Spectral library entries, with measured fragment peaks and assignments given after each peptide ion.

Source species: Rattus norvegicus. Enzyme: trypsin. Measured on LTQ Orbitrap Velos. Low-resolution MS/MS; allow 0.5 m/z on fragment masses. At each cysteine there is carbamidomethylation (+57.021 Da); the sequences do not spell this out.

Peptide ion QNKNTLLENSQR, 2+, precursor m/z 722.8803
#1 241.02;12
#2 259.03;9
#3 386.12;20
#4 390.23;22 "y3"
#5 465.75;10
#6 466.61;19
#7 503.30;22
#8 504.23;9 "y4"
#9 515.20;63
#10 516.23;11
#11 530.36;47
#12 538.88;8
#13 586.23;79 "b5"
#14 587.25;13 "b5 isotope"
#15 631.48;94
#16 632.41;25
#17 633.31;11 "y5"
#18 693.17;20
#19 699.34;16 "b6"
#20 702.37;11
#21 704.73;11
#22 705.70;14
#23 708.53;8
#24 712.52;10
#25 714.02;100 "parent-H2O(2+)"
#26 746.46;60 "y6"
#27 747.49;23 "y6 isotope"
#28 776.13;13
#29 792.63;14
#30 798.52;15
#31 859.48;22 "y7"
#32 860.56;25
#33 876.53;12
#34 878.37;13
#35 930.59;13
#36 931.57;18
#37 1055.62;11 "b9"
#38 1270.65;18 "b11"
#39 1271.56;13 "b11 isotope"
#40 1272.73;10
Probability: 0.99

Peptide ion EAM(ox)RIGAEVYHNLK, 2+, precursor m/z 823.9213
#1 374.24;2 "y3"
#2 511.29;3 "y4"
#3 637.51;3
#4 653.70;3
#5 662.77;7
#6 674.42;3
#7 685.57;3
#8 694.52;15 "b12(2+)"
#9 695.19;2
#10 703.30;2
#11 705.24;3
#12 719.00;15
#13 719.86;3
#14 727.88;5
#15 737.16;7
#16 742.04;5
#17 751.07;24
#18 751.89;2
#19 759.82;4
#20 773.01;2
#21 774.36;3
#22 778.85;2
#23 783.09;16
#24 783.74;2
#25 784.52;3
#26 785.34;2
#27 792.07;100
#28 792.80;4
#29 794.17;2
#30 797.85;3
#31 806.18;19
#32 807.25;4
#33 815.03;20 "parent-H2O(2+)"
#34 881.33;2
#35 973.53;5
#36 992.64;2
#37 994.80;2
#38 1020.19;3
#39 1030.54;2 "y9"
#40 1273.38;2
Probability: 0.99